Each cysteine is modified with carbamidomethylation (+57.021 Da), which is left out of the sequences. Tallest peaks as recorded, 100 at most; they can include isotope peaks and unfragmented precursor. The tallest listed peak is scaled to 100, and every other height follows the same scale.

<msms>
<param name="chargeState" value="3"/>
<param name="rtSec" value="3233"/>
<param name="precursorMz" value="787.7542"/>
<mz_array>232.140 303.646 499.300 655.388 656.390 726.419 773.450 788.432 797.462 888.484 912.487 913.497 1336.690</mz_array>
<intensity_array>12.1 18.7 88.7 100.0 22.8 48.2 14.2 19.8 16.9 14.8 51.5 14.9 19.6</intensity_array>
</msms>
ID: KPYTALVDYLDGLDAAGVPVAGR
Confidence in the match: 90%
Could also be: none
PTMs: none | Formula: C107H169N27O33 | Calculated monoisotopic mass: 2360.2376 Da | Mass error: +1.3 ppm | Intensity explained: 91% | Cleavages seen: 9 of 22 | Protein: Luciferase-like domain-containing protein (RAM_46725, A0A9R0P7U0) | Species: Amycolatopsis mediterranei | Precursor neutral mass: 2360.241 Da
Assignments:
- 232.140: y2
- 499.300: y5
- 655.388: y7
- 656.390: y7 iso1
- 726.419: y8
- 773.450: b7
- 797.462: y9
- 888.484: b8
- 912.487: y10
- 913.497: y10 iso1
- 1336.690: b12

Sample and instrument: Organism(s): Amycolatopsis mediterranei S699. The sample: material: cells. enzyme=trypsin. What were the spectra measured on? Q Exactive.